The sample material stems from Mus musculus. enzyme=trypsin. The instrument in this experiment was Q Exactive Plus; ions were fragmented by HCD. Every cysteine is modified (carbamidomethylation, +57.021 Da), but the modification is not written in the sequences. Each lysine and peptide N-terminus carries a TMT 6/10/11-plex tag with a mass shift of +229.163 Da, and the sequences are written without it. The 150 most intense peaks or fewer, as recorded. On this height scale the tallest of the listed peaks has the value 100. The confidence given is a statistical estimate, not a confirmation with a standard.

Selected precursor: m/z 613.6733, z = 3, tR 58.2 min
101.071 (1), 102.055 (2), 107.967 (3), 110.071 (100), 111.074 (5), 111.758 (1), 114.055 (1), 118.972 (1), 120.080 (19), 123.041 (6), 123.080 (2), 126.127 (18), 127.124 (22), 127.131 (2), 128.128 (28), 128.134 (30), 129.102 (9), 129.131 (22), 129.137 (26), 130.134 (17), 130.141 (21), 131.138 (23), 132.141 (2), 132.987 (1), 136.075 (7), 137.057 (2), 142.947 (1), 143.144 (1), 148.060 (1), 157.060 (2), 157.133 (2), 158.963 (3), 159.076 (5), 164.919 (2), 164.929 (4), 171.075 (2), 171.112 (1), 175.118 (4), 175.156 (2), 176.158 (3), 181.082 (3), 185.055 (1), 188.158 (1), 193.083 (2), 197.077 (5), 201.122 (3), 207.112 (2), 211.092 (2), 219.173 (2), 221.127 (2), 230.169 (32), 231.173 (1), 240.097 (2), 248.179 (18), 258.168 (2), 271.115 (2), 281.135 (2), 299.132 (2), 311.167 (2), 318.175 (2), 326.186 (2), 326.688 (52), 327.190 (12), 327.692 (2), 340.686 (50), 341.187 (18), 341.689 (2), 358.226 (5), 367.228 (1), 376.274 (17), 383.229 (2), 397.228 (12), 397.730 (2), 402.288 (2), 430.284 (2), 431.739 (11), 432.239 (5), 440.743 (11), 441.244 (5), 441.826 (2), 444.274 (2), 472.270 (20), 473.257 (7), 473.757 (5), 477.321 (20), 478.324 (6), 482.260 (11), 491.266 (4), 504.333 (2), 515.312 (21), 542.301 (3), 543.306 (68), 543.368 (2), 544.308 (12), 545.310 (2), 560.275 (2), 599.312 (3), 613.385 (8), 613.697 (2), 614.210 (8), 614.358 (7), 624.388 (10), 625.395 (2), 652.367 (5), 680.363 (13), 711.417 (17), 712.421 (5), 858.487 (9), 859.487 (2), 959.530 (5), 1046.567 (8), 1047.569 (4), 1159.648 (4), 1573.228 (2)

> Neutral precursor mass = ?
Neutral mass: 1837.998 Da; formula: (m/z − 1.00728) × 3.

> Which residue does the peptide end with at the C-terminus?
Lysine [K].

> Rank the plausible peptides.
GANAHLSTFSFTK [0.99]

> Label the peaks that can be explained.
imm(H) (110.071); imm(H) iso1 (111.074); imm(F) (120.080); reporter (126.127); reporter (127.124); reporter (127.131); reporter (128.128); reporter (128.134); reporter (129.131); reporter (129.137); reporter (130.134); reporter (130.141); reporter (131.138); reporter iso1 (132.141); LS internal (201.122); intact tag (230.169); intact tag iso1 (231.173); b5++ (340.686); b5++ iso1 (341.187); b5++ iso2 (341.689); b2 (358.226); y1 (376.274); b6++ (397.228); b6++ iso1 (397.730); b7-H2O++ (431.739); b7-H2O++ iso1 (432.239); b7++ (440.743); b7++ iso1 (441.244); a3 (444.274); b3 (472.270); y2 (477.321); y2 iso1 (478.324); b8-H2O++ (482.260); b8++ (491.266); a4 (515.312); b4 (543.306); b4 iso1 (544.308); b4 iso2 (545.310); b10-H2O++ (599.312); y3 (624.388); y3 iso1 (625.395); a5 (652.367); b5 (680.363); y4 (711.417); y4 iso1 (712.421); y5 (858.487); y5 iso1 (859.487); y6 (959.530); y7 (1046.567); y7 iso1 (1047.569); y8 (1159.648)

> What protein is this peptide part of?
Extended synaptotagmin-2 (Esyt2, Q3TZZ7), residues 151 to 163.

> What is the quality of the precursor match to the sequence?
Referenced to the computed m/z of 613.6770, the error is -6.1 ppm.